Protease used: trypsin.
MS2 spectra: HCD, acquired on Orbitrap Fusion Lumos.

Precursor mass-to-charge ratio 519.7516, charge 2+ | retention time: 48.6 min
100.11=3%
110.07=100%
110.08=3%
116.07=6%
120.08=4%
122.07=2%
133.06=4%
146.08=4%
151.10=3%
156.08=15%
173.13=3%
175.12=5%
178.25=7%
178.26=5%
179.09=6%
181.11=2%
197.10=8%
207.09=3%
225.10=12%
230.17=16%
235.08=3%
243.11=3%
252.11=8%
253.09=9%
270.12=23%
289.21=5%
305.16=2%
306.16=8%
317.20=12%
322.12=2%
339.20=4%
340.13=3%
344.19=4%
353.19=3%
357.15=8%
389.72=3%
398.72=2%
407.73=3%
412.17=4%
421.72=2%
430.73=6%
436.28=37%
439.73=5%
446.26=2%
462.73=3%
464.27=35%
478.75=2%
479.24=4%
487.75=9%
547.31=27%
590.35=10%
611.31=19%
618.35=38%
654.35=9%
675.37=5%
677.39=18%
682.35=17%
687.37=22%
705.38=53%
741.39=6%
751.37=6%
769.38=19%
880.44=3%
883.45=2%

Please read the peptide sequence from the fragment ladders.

A neutral mass of 1037.489 Da follows from the precursor at m/z 519.7516 with charge 2+.

Beginning at water plus a proton (19.018), read the y ions from the C-terminus:
y1 133.06: +114.04 = N
y2 270.12: +137.06 = H
y3 357.15: +87.03 = S
MH+ minus the last y ion: 681.35 = unidentified residues

Here is the b series, read from the N-terminus and starting from a proton (1.007):
b1 317.20: +316.19 = S with the terminal +229.16
b2 464.27: +147.07 = F
b3 611.31: +147.04 = M(+15.99)
b4 682.35: +71.04 = A
b5 769.38: +87.03 = S
How far from the last b ion to MH+ minus water? 251.11 = a gap (could be H + N, in either order)

Record: peptide (tmt)-SFM(ox)ASHN, matched; mass 1037.480 Da, calculated.

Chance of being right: 0.99
Fragment ions: 133.06 (y1), 270.12 (y2), 357.15 (y3), 317.20 (b1), 464.27 (b2), 611.31 (b3), 682.35 (b4), 769.38 (b5), 252.11 (y2-18), 253.09 (y2-17), 340.13 (y3-17), 446.26 (b2-18), 547.31 (b3-64), 618.35 (b4-64), 705.38 (b5-64), 751.37 (b5-18), 289.21 (a1), 436.28 (a2), 654.35 (a4), 741.39 (a5), 487.75 (parent-64^2+), 197.10 (int(SH-28)), 207.09 (int(SH-18)), 225.10 (int(SH)), 110.07 (immonium H), 120.08 (immonium F), 230.17 (cleaved tag)